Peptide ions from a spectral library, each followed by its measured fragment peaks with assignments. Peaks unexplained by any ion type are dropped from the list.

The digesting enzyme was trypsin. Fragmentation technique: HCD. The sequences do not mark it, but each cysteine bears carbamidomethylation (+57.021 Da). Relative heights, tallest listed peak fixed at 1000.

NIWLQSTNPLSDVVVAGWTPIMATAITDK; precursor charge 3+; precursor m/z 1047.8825
147.113: 35 [y1+];
159.092: 559 [imm W];
183.149: 82 [internal-PL-CO];
200.139: 363 [a2+];
211.144: 49 [internal-PL];
228.135: 371 [b2+];
272.177: 52 [internal-IW-CO];
300.173: 126 [internal-IW];
302.137: 37 [internal-SDV];
342.185: 65 [internal-PIM];
363.189: 175 [y3+];
386.216: 40 [a3+];
413.203: 233 [internal-PLSD];
414.214: 739 [b3+];
428.232: 141 [internal-WLQ];
476.274: 123 [y4+];
514.272: 137 [internal-PIMAT];
527.304: 281 [b4+];
530.791: 141 [y10++];
547.310: 160 [y5+];
585.305: 51 [internal-PIMATA];
611.346: 212 [internal-PLSDVV];
648.357: 189 [y6+];
655.361: 203 [b5+];
719.396: 143 [y7+];
742.392: 76 [b6+];
843.434: 67 [b7+];
850.442: 275 [y8+];
939.465: 68 [b8-H2O+];
957.482: 177 [b8+];
963.525: 57 [y9+];
1060.572: 1000 [y10+];
1161.629: 398 [y11+];
1347.692: 236 [y12+];
1369.682: 81 [b12+];
1370.681: 130 [b12+ M+1];
1404.720: 707 [y13+];
1475.757: 309 [y14+];
1574.824: 124 [y15+]
Estimated confidence: high, 99%

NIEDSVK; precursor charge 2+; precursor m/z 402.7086
147.113: 363 [y1+];
159.112: 39 [internal-SV-CO];
187.108: 13 [internal-SV];
200.139: 987 [a2+];
203.067: 13 [internal-DS];
211.107: 77 [b2-NH3+];
227.066: 17 [internal-ED-H2O];
228.134: 80 [b2+];
245.077: 55 [internal-ED];
246.181: 121 [y2+];
314.098: 151 [internal-EDS-H2O];
332.109: 143 [internal-EDS];
333.212: 246 [y3+];
430.232: 38 [y4-H2O+];
448.240: 356 [y4+];
455.179: 39 [b4-NH3+];
559.272: 435 [y5-H2O+];
577.283: 1000 [y5+];
690.366: 115 [y6+]
Estimated confidence: high, 99%

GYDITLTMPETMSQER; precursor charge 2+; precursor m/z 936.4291
175.119: 65 [y1+];
187.144: 15 [internal-IT-CO];
193.097: 64 [a2+];
197.129: 12 [internal-IT-H2O];
201.123: 56 [internal-DI-CO];
215.139: 70 [internal-IT];
221.092: 68 [b2+];
227.102: 12 [internal-PE];
229.118: 16 [internal-DI];
279.098: 39 [internal-YD];
298.175: 25 [internal-TLT-H2O];
312.155: 40 [internal-DIT-H2O];
316.189: 13 [internal-TLT];
330.165: 47 [internal-DIT];
336.119: 286 [b3+];
421.210: 38 [a4+];
449.204: 44 [b4+];
489.225: 13 [y8++];
502.223: 12 [y4-NH3+];
519.252: 35 [y4+];
522.255: 15 [a5+];
532.242: 57 [b5-H2O+];
550.256: 69 [b5+];
645.328: 29 [b6-H2O+];
650.295: 27 [y5+];
746.369: 28 [b7-H2O+];
751.333: 75 [y6+];
877.415: 16 [b8-H2O+];
960.410: 45 [y8-NH3+];
977.434: 1000 [y8+];
1108.475: 373 [y9+];
1209.525: 469 [y10+];
1304.607: 29 [y11-H2O+];
1322.607: 217 [y11+];
1405.652: 28 [y12-H2O+];
1406.651: 30 [y12-H2O+ M+1];
1423.658: 260 [y12+]
Estimated confidence: high, 99%

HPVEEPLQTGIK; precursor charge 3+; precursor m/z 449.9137
147.112: 261 [y1+];
169.133: 67 [internal-PV-CO];
183.149: 120 [internal-PL-CO];
197.128: 76 [internal-PV];
209.092: 10 [internal-EP-H2O];
211.143: 42 [internal-PL];
212.102: 16 [internal-QT-H2O];
227.102: 13 [internal-EP];
230.113: 45 [internal-QT];
235.118: 374 [b2+];
241.081: 62 [internal-EE-H2O];
242.149: 15 [internal-LQ];
259.092: 23 [internal-EE];
260.196: 54 [y2+];
264.660: 23 [y5-H2O++];
269.123: 41 [internal-QTG-H2O];
272.162: 13 [internal-TGI];
287.135: 54 [internal-QTG];
316.176: 467 [b3-H2O+];
317.218: 227 [y3+];
326.169: 105 [internal-PVE];
334.186: 187 [b3+];
339.202: 42 [internal-PLQ];
369.729: 15 [y7-H2O++];
378.734: 181 [y7++];
418.265: 386 [y4+];
435.236: 21 [a4+];
445.218: 229 [b4-H2O+];
455.212: 94 [internal-PVEE];
463.228: 454 [b4+];
497.269: 16 [internal-PLQTG];
528.313: 250 [y5-H2O+];
529.298: 397 [y5-NH3+];
564.276: 105 [a5+];
574.260: 564 [b5-H2O+];
592.270: 1000 [b5+];
610.356: 15 [internal-PLQTGI];
641.398: 15 [y6-H2O+];
642.386: 17 [y6-NH3+];
659.406: 302 [y6+];
671.312: 35 [b6-H2O+];
689.321: 86 [b6+];
756.462: 218 [y7+];
784.396: 55 [b7-H2O+];
802.414: 66 [b7+]
Estimated confidence: high, 99%